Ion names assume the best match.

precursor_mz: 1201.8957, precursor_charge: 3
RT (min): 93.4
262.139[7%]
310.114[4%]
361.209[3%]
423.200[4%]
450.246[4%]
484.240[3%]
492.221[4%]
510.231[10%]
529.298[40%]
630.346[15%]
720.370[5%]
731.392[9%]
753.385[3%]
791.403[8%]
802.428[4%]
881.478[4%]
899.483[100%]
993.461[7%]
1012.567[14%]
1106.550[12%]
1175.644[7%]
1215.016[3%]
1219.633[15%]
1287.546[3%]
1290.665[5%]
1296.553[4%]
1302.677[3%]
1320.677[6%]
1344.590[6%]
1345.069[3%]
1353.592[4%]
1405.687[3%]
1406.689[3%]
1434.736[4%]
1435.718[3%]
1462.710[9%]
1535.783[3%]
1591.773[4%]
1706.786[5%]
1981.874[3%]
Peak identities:
| m/z | ion |
|---|---|
| 262.139 | y2 |
| 361.209 | y3 |
| 529.298 | y5 |
| 630.346 | y6 |
| 731.392 | y7 |
| 802.428 | y8 |
| 899.483 | y9 |
| 450.246 | y9^2 |
| 1012.567 | y10 |
| 1175.644 | y11 |
| 1290.665 | y12 |
| 1405.687 | y13 |
| 1462.710 | y14 |
| 1591.773 | y15 |
| 1706.786 | y16 |
| 1981.874 | y19 |
| 310.114 | b3 |
| 423.200 | b4 |
| 510.231 | b5 |
| 720.370 | b7 |
| 791.403 | b8 |
| 993.461 | b10 |
| 1106.550 | b11 |
| 1219.633 | b12 |
| 1320.677 | b13 |
| 1434.736 | b14 |
| 1535.783 | b15 |
| 1215.016 | b24^2 |
| 1296.553 | b25^2 |
| 881.478 | y9-H2O |
| 492.221 | b5-H2O |
| 1302.677 | b13-H2O |
| 1287.546 | b25-H2O^2 |
| 1344.590 | b26-NH3^2 |
| 484.240 | int. PLASD |
| 1406.689 | y13 isotope |
Candidate: GHDLSPLASDILTNTSGSMDEGDDYLPATTPAVDK (confidence 0.99)
Error: +2.3 ppm
Explained intensity: 96%
Protein: Microtubule-associated protein (MAP2, F1MEW3)
Neutral mass: 3602.665 Da
Order taken from the database: G1-D3, P6-L7, S9-D10, G17-M19, P31-A32, D34-K35

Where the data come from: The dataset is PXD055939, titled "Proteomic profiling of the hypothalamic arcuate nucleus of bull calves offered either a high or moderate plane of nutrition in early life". The origin of the sample is Bos taurus. Recorded for this sample: material: hypothalamic arcuate nucleus. The protease here was trypsin. MS2 spectra: HCD, acquired on Q Exactive HF.